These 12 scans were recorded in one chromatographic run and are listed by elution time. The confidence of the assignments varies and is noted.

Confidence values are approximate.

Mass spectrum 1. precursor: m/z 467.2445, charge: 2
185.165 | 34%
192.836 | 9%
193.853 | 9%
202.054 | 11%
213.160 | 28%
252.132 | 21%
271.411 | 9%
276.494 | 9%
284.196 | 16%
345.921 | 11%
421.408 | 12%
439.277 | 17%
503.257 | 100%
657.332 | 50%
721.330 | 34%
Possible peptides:
* IVAM(+15.99)PSSGR (fairly confident)
Matched intensity: 76%; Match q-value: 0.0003; Protein match: Ferrous iron transport protein A (feoA-1, Q8KBP2); Protein's organism: Chlorobaculum tepidum
Peak labels: 503.257 is y5+, 252.132 is y5++, 721.330 is y7+, 213.160 is b2+, 284.196 is b3+, 657.332 is y7-CH4SO+, 185.165 is a2+

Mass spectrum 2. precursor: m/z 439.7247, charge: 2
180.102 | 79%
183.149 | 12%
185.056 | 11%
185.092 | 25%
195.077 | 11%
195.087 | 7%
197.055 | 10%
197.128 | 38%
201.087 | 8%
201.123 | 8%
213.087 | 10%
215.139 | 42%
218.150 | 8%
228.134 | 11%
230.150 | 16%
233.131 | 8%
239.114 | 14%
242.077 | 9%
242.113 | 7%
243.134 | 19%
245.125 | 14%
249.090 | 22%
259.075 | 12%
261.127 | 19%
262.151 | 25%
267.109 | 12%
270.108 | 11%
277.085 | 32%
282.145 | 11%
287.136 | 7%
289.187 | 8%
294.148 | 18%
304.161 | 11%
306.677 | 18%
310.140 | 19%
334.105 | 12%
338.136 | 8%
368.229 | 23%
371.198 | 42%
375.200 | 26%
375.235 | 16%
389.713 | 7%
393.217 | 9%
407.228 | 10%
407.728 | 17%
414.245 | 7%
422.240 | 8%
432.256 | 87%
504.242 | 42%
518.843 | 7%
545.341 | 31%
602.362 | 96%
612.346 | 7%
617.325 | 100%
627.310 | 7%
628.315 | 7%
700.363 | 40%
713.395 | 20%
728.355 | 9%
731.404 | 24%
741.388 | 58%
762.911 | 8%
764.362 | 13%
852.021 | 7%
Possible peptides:
* M(+15.99)EGLGISR (confident)
Matched intensity: 33%; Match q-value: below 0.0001; Protein match: NADH-quinone oxidoreductase subunit B (nuoB, Q8KEC2); Protein's organism: Chlorobaculum tepidum
Peak labels: 262.151 is y2+, 375.235 is y3+, 432.256 is y4+, 545.341 is y5+, 602.362 is y6+, 731.404 is y7+, 277.085 is b2+, 334.105 is b3+, 245.125 is y2-NH3+, 414.245 is y4-H2O+, 713.395 is y7-H2O+, 213.087 is b2-CH4SO+, 259.075 is b2-H2O+, 270.108 is b3-CH4SO+, 249.090 is a2+, 407.728 is precursor-CH4SO++, 228.134 is int(GLG)
Looks chimeric with: LM(+15.99)LEAER/2 at m/z 439.23, with 261.127 is b2+, 304.161 is y2+, 375.200 is y3+, 504.242 is y4+, 617.325 is y5+, 764.362 is y6+

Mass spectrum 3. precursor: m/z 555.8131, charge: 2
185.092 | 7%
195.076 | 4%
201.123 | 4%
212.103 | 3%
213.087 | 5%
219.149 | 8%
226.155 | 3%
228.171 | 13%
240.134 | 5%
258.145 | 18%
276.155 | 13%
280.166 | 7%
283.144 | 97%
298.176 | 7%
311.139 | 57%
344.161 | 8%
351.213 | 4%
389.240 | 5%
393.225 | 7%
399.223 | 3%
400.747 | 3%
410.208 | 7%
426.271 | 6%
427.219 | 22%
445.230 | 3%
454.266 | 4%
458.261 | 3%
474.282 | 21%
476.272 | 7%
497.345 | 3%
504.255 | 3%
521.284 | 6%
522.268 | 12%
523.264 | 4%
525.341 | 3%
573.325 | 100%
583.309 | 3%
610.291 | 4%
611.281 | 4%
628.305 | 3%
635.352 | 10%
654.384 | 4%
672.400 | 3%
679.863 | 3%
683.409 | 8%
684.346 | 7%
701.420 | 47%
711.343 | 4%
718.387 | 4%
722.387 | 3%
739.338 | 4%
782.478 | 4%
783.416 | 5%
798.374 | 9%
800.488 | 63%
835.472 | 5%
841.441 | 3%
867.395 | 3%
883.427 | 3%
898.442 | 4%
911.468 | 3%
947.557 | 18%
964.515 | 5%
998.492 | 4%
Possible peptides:
* VGLGIESPNPK (tentative)
Peak labels: 841.441 is y8+, 964.515 is b10+, 226.155 is y2-H2O+

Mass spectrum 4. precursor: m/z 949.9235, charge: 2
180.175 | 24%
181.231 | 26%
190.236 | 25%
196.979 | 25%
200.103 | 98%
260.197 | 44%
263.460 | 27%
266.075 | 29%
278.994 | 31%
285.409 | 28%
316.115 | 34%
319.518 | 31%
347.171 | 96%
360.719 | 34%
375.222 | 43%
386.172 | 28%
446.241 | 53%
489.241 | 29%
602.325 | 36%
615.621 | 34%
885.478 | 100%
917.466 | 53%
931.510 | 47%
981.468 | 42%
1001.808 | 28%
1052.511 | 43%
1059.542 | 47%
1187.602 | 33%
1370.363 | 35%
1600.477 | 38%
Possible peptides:
* AMWGSDQAASVEISGM(+15.99)SR (tentative)
Peak labels: 981.468 is y9+, 1052.511 is y10+, 489.241 is y5-CH4SO+, 602.325 is y6-CH4SO+, 917.466 is y9-CH4SO+, 1059.542 is y11-CH4SO+, 1187.602 is y12-CH4SO+

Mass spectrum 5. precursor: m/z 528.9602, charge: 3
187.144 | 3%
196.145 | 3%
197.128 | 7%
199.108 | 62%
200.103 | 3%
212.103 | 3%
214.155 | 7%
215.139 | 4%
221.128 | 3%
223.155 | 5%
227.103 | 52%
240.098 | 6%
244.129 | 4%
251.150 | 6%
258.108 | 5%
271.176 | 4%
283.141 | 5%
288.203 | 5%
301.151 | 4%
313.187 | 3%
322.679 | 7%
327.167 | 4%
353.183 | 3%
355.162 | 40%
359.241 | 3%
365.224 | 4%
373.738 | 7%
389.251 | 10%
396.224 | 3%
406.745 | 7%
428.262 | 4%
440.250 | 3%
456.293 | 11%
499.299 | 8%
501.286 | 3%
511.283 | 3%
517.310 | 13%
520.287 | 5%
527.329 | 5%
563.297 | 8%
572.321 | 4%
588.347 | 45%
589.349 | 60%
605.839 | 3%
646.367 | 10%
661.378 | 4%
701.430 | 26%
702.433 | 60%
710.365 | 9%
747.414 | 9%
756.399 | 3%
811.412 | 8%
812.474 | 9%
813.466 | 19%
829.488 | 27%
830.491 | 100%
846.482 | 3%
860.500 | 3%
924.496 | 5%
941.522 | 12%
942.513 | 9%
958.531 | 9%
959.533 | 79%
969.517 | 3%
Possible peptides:
* HLKPGQITFAVM(+15.99)AR (fairly confident)
Matched intensity: 10%; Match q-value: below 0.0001; Protein match: Probable pyruvoyl-dependent arginine decarboxylase (pdaD, Q8KEX0); Protein's organism: Chlorobaculum tepidum
Peak labels: 563.297 is y5+, 710.365 is y6+, 811.412 is y7+, 924.496 is y8+, 251.150 is b2+, 661.378 is b6+, 428.262 is y4-CH4SO+, 499.299 is y5-CH4SO+, 646.367 is y6-CH4SO+, 747.414 is y7-CH4SO+, 860.500 is y8-CH4SO+, 322.679 is b6-NH3++, 223.155 is a2+

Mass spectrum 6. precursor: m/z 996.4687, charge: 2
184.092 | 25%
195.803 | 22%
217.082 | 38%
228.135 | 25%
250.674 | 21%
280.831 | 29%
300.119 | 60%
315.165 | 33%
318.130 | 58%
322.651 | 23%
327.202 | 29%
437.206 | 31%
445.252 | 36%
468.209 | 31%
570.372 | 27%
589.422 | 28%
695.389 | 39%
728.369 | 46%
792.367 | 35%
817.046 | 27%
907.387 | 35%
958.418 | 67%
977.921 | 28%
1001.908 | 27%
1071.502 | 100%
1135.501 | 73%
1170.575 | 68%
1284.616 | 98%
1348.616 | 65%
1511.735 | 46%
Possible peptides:
* SETVNINVLDDAM(+15.99)EAQAR (fairly confident)
Matched intensity: 70%; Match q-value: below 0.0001; Protein match: Agmatine deiminase (CT1508, Q8KCB6); Protein's organism: Chlorobaculum tepidum
Peak labels: 445.252 is y4+, 792.367 is y7+, 907.387 is y8+, 1135.501 is y10+, 1348.616 is y12+, 217.082 is b2+, 318.130 is b3+, 728.369 is y7-CH4SO+, 958.418 is y9-CH4SO+, 1071.502 is y10-CH4SO+, 1170.575 is y11-CH4SO+, 1284.616 is y12-CH4SO+, 1511.735 is y14-CH4SO+, 300.119 is b3-H2O+, 315.165 is int(TVN), 327.202 is int(VNI)

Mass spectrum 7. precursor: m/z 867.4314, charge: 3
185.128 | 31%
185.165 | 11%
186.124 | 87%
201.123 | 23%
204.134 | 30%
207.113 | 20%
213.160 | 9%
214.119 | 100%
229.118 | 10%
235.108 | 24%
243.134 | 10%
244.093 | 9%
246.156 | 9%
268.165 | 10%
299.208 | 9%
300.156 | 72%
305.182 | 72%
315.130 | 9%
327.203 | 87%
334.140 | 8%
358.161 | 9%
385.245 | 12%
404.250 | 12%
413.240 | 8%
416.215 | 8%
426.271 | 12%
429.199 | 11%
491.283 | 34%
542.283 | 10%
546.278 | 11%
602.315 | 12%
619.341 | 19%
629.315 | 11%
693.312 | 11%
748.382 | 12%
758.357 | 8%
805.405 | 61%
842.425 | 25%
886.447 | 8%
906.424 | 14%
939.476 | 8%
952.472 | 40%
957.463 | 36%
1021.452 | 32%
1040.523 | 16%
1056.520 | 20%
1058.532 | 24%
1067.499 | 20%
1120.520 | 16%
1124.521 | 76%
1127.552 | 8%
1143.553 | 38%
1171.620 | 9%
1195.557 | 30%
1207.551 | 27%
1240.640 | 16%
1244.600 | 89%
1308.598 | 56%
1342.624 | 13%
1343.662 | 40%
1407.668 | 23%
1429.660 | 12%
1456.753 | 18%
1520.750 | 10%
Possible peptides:
* LADLETDKATLSFAGDFGEQSVTGK (confident)
Matched intensity: 55%; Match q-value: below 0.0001; Protein match: Toluene transport protein, putative (CT2230, Q8KAD3); Protein's organism: Chlorobaculum tepidum
Peak labels: 204.134 is y2+, 305.182 is y3+, 404.250 is y4+, 491.283 is y5+, 619.341 is y6+, 748.382 is y7+, 805.405 is y8+, 952.472 is y9+, 1067.499 is y10+, 1124.521 is y11+, 1195.557 is y12+, 1342.624 is y13+, 1429.660 is y14+, 185.128 is b2+, 300.156 is b3+, 413.240 is b4+, 542.283 is b5+, 758.357 is b7+, 886.447 is b8+, 1058.532 is b10+, 1171.620 is b11+, 186.124 is y2-H2O+, 602.315 is y6-NH3+, 939.476 is b9-H2O+, 1040.523 is b10-H2O+, 1240.640 is b12-H2O+, 385.245 is a4+, 201.123 is int(LS), 207.113 is int(SF-CO), 229.118 is int(DL), 235.108 is int(SF), 243.134 is int(LE), 244.093 is int(AGD), 315.130 is int(GEQ), 334.140 is int(FGE), 358.161 is int(DLE), 416.215 is int(TDKA), 429.199 is int(ADLE)
Looks chimeric with: NVLVTSVDNVM(+15.99)NWAR/2 at m/z 867.44, with 214.119 is b2+, 246.156 is y2+, 327.203 is b3+, 426.271 is b4+, 546.278 is y4+, 693.312 is y5+, 906.424 is y7+, 1021.452 is y8+, 1120.520 is y9+, 1207.551 is y10+, 1308.598 is y11+, 1407.668 is y12+, 1520.750 is y13+

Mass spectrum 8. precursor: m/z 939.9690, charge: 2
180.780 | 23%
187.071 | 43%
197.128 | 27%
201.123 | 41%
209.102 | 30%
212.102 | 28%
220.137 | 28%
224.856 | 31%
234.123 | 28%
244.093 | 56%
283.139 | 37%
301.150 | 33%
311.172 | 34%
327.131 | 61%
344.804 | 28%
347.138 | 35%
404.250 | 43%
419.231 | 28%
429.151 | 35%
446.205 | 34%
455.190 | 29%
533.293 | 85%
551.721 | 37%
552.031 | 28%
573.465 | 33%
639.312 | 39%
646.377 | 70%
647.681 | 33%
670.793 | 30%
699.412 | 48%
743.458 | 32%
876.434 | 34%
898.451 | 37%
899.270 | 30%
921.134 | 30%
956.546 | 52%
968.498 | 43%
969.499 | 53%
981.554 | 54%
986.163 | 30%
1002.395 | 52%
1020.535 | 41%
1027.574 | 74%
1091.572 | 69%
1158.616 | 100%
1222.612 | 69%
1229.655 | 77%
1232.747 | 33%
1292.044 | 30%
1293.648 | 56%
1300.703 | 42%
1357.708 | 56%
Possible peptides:
* LGEGTGAAMAM(+15.99)QVIEASVK (fairly confident)
Matched intensity: 42%; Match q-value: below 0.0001; Protein match: Nicotinate-nucleotide--dimethylbenzimidazole phosphoribosyltransferase (cobT, Q8KDU8); Protein's organism: Chlorobaculum tepidum
Peak labels: 404.250 is y4+, 533.293 is y5+, 646.377 is y6+, 1020.535 is y9+, 1091.572 is y10+, 1222.612 is y11+, 1293.648 is y12+, 1027.574 is y10-CH4SO+, 1158.616 is y11-CH4SO+, 1229.655 is y12-CH4SO+, 1357.708 is y14-CH4SO+, 639.312 is b8-H2O+, 244.093 is int(GEG), 301.150 is int(TGAA), 347.138 is int(AM(+15.99)Q), 446.205 is int(AM(+15.99)QV)

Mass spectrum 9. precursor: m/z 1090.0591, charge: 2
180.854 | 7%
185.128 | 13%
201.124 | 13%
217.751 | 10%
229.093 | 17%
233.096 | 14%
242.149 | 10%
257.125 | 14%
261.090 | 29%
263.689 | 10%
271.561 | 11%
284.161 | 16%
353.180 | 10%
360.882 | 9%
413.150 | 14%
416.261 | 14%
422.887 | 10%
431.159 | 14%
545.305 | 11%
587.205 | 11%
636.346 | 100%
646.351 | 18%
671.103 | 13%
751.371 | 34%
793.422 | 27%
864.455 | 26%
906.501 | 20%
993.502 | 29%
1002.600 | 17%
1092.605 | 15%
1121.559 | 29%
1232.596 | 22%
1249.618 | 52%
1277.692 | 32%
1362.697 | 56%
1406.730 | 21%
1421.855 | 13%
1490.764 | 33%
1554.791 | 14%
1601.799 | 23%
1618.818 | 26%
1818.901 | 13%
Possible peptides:
* ALVNNNFEGQSVIFTGALER (fairly confident)
Matched intensity: 18%; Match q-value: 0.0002; Protein match: DNA ligase (ligA, Q8KF74); Protein's organism: Chlorobaculum tepidum
Peak labels: 545.305 is y5+, 646.351 is y6+, 793.422 is y7+, 906.501 is y8+, 1092.605 is y10+, 1277.692 is y12+, 1406.730 is y13+, 185.128 is b2+
Looks chimeric with: METSIQQLQQEIDGYQIR/2 at m/z 1090.54, with 261.090 is b2+, 416.261 is y3+, 636.346 is y5+, 751.371 is y6+, 864.455 is y7+, 993.502 is y8+, 1121.559 is y9+, 1249.618 is y10+, 1362.697 is y11+, 1490.764 is y12+, 1618.818 is y13+

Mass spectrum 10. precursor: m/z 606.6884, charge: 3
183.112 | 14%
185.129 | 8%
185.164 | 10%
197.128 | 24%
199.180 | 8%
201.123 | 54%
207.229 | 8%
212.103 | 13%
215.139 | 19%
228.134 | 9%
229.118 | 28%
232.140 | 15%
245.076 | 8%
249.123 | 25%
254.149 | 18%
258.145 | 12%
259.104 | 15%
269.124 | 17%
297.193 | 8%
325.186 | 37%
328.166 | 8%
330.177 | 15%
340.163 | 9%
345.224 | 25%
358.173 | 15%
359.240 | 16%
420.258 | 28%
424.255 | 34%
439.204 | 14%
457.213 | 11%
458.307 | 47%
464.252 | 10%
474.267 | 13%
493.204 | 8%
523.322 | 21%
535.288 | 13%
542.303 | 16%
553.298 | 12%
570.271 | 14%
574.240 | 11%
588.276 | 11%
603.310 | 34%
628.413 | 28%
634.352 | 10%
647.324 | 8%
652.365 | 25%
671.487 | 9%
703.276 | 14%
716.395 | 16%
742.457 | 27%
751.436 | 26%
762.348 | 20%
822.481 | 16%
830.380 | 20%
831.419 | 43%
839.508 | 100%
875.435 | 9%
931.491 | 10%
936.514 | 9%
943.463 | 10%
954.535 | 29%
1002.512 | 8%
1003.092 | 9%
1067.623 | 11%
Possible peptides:
* EVPVGAVVLDPNGLIIGR (confident)
Matched intensity: 57%; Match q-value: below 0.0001; Protein match: tRNA-specific adenosine deaminase (tadA, Q8KFE6); Protein's organism: Chlorobaculum tepidum
Peak labels: 232.140 is y2+, 345.224 is y3+, 458.307 is y4+, 628.413 is y6+, 742.457 is y7+, 839.508 is y8+, 420.258 is y8++, 954.535 is y9+, 1067.623 is y10+, 229.118 is b2+, 553.298 is b6+, 652.365 is b7+, 751.436 is b8+, 822.481 is y8-NH3+, 464.252 is b5-H2O+, 535.288 is b6-H2O+, 634.352 is b7-H2O+, 201.123 is a2+, 197.128 is int(VP), 212.103 is int(PN), 228.134 is int(VGA), 254.149 is int(PVG), 269.124 is int(PNG), 325.186 is int(PVGA), 424.255 is int(PVGAV), 523.322 is int(PVGAVV)

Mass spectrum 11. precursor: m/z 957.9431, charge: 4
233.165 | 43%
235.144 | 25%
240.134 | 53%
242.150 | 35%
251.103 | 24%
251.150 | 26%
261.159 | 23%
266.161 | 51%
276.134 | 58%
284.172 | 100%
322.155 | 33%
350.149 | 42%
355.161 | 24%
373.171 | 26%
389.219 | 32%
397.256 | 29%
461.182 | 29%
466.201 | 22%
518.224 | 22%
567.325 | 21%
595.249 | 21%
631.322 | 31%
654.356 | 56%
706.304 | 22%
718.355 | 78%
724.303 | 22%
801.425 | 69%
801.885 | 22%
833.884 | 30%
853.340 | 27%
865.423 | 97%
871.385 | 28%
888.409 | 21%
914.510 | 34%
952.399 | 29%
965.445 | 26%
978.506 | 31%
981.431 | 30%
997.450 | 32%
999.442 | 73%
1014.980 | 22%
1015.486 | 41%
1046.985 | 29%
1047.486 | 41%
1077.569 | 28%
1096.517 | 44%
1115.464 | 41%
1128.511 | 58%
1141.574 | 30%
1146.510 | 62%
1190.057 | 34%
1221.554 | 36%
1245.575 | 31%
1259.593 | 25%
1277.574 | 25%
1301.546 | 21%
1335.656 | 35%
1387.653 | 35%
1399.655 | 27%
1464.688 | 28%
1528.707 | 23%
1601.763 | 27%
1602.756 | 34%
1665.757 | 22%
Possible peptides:
* EKDYSTFQFLQWYVAEQHEEEYLFSSM(+15.99)LHK (confident)
Matched intensity: 83%; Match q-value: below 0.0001; Protein match: Ferritin (ftn, Q8KBP5); Protein's organism: Chlorobaculum tepidum
Peak labels: 284.172 is y2+, 397.256 is y3+, 631.322 is y5+, 718.355 is y6+, 865.423 is y7+, 978.506 is y8+, 1141.574 is y9+, 1399.655 is y11+, 1528.707 is y12+, 1665.757 is y13+, 997.450 is y16++, 1046.985 is y17++, 1128.511 is y18++, 1221.554 is y19++, 373.171 is b3+, 871.385 is b7+, 999.442 is b8+, 1146.510 is b9+, 1259.593 is b10+, 1387.653 is b11+, 266.161 is y2-H2O+, 567.325 is y5-CH4SO+, 654.356 is y6-CH4SO+, 801.425 is y7-CH4SO+, 914.510 is y8-CH4SO+, 1077.569 is y9-CH4SO+, 1335.656 is y11-CH4SO+, 1601.763 is y13-CH4SO+, 888.409 is y14-H2O++, 965.445 is y16-CH4SO++, 1014.980 is y17-CH4SO++, 1096.517 is y18-CH4SO++, 240.134 is b2-H2O+, 355.161 is b3-H2O+, 518.224 is b4-H2O+, 706.304 is b6-H2O+, 981.431 is b8-H2O+, 233.165 is int(FL-CO), 242.150 is int(LQ), 251.103 is int(YS), 251.150 is int(LH), 261.159 is int(FL), 276.134 is int(FQ), 322.155 is int(WY-CO), 350.149 is int(WY), 389.219 is int(QFL), 466.201 is int(AEQH), 1015.486 is y17-CH4SO++ 13C, 1047.486 is y17++ 13C, 1602.756 is y13-CH4SO+ 13C

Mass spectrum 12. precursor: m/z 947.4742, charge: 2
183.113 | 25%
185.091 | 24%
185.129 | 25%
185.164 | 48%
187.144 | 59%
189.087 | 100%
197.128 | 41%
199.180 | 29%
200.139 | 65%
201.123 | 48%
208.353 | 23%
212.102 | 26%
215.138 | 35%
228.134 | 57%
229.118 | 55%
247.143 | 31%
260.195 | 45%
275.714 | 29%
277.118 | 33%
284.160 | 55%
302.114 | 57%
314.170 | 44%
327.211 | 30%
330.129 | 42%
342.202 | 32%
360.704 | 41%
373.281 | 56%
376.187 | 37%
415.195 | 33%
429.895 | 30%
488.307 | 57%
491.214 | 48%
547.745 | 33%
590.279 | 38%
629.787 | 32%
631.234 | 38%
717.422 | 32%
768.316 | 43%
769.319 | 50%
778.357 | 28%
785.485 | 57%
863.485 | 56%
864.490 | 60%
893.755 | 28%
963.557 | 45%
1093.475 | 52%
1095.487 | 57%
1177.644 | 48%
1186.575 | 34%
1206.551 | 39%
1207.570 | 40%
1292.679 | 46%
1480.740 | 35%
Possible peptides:
* STIDWDDVVFEVDLLK (fairly confident)
Matched intensity: 19%; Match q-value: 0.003; Protein match: Type I restriction enzyme endonuclease subunit (hsdR, Q8KBB1); Protein's organism: Chlorobaculum tepidum
Peak labels: 260.195 is y2+, 373.281 is y3+, 488.307 is y4+, 863.485 is y7+, 189.087 is b2+, 284.160 is b3-H2O+, 864.490 is y7+ 13C

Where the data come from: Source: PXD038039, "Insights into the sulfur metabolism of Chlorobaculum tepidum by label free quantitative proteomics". Organism(s): Chlorobaculum tepidum TLS. Sample conditions: material: whole cell lysate; time: 20 hours post incubation. Proteolysis: trypsin. Note that fragmentation was by HCD.